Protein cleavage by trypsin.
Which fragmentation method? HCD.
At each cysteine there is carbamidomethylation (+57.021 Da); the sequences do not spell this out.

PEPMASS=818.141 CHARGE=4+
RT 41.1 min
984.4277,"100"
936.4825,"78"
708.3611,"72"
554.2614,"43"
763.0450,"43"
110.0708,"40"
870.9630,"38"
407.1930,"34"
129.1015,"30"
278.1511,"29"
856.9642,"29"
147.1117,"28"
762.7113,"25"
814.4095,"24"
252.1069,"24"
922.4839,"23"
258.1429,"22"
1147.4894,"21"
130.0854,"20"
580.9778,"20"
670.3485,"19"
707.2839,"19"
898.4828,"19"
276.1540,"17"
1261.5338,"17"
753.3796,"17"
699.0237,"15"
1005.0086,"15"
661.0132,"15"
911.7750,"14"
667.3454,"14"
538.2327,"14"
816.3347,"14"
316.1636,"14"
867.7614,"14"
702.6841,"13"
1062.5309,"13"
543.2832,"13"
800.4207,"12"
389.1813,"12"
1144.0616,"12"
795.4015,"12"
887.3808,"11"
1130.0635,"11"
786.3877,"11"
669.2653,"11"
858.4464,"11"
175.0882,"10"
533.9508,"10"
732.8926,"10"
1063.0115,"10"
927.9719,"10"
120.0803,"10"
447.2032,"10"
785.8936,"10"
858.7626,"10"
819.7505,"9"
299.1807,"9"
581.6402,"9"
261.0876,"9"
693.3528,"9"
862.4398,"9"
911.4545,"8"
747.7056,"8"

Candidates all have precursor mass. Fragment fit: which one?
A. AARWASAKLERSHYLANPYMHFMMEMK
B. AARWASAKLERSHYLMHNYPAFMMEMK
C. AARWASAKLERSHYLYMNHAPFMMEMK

Option B: AARWASAKLERSHYLMHNYPAFMMEMK.

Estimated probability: 99%
Peak identities: {"y8": 984.4277, "b16^2": 936.4825, "b18^3": 708.3611, "b19^3 M+1": 763.0450, "imm H": 110.0708, "b15^2": 870.9630, "y3": 407.1930, "y1-H2O": 129.1015, "y2": 278.1511, "y1": 147.1117, "b19^3": 762.7113, "int HN": 252.1069, "y9": 1147.4894, "y1-NH3": 130.0854, "b15^3": 580.9778, "b17^3": 670.3485, "int PAFMME": 707.2839, "y10": 1261.5338, "b17^2": 1005.0086, "y4": 538.2327, "y6": 816.3347, "int PAF": 316.1636, "b22^3": 867.7614, "b14^3": 543.2832, "y3-H2O": 389.1813, "y7": 887.3808, "b13^2": 732.8926, "b16-NH3^2": 927.9719, "imm F": 120.0803, "int PAFM": 447.2032, "b3": 299.1807, "int ME": 261.0876}